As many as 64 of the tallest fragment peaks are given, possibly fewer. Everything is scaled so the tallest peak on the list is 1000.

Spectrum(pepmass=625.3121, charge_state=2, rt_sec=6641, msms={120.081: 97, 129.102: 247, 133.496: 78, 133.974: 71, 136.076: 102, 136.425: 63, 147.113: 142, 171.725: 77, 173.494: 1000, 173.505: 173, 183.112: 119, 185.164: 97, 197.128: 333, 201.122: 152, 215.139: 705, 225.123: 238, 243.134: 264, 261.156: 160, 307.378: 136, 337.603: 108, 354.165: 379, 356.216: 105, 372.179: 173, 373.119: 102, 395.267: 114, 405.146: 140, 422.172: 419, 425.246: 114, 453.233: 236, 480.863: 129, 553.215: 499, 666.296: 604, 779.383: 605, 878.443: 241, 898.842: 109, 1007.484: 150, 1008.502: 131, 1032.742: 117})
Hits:
* ELEVLLMC(cm)NK [99%]
Molecular formula: C53H92N12O18S2
Calculated monoisotopic mass: 1248.6094 Da
Protein: Large ribosomal subunit protein eL32 (RPL32, P62910)
Protein's organism: Homo sapiens
Precursor neutral mass: 1248.610 Da
Labelled peaks: 147.113 y1 | 261.156 y2 | 422.172 y3 | 553.215 y4 | 666.296 y5 | 779.383 y6 | 878.443 y7 | 1007.484 y8 | 243.134 b2 | 372.179 b3 | 129.102 y1-H2O | 405.146 y3-NH3 | 225.123 b2-H2O | 354.165 b3-H2O | 453.233 b4-H2O | 215.139 a2

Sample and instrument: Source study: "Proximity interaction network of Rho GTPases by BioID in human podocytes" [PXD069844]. Organism(s): Homo sapiens. Sample conditions: material: immortalized podocytes, streptavidin pulldown. Protein digestion was performed with trypsin. Which instrument? Orbitrap Fusion.